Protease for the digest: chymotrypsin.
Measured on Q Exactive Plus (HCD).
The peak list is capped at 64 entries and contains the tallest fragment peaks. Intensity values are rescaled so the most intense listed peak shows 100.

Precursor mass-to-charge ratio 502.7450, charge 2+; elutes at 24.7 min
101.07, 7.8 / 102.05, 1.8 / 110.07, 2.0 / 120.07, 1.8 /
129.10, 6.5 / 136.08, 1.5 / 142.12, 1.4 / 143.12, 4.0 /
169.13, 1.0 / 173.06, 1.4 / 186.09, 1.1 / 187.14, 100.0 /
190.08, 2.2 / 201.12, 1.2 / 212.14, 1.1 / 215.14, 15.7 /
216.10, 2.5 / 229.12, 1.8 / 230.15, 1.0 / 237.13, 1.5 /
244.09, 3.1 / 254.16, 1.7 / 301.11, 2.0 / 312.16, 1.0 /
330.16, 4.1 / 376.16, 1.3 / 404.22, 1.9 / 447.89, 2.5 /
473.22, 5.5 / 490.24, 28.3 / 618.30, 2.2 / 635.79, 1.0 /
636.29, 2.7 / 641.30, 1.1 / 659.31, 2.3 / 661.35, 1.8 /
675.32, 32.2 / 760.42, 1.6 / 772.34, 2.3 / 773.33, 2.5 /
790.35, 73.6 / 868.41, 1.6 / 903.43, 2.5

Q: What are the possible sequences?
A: TLDGQPRSM
Reliability: 0.99

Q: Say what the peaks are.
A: [(490.24, "y4"), (618.30, "y5 +Q"), (675.32, "y6 +G"), (790.35, "y7 +D"), (903.43, "y8 +L"), (215.14, "b2 +TL"), (330.16, "b3 +D"), (376.16, "y3-NH3"), (473.22, "y4-NH3"), (772.34, "y7-H2O"), (312.16, "b3-H2O"), (187.14, "a2"), (173.06, "internal DG"), (186.09, "internal GQ"), (201.12, "internal LD-CO"), (229.12, "internal LD"), (254.16, "internal PR"), (301.11, "internal DGQ"), (101.07, "immonium Q")]

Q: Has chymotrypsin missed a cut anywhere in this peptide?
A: The missed-cleavage count is 1, with no cut after L2.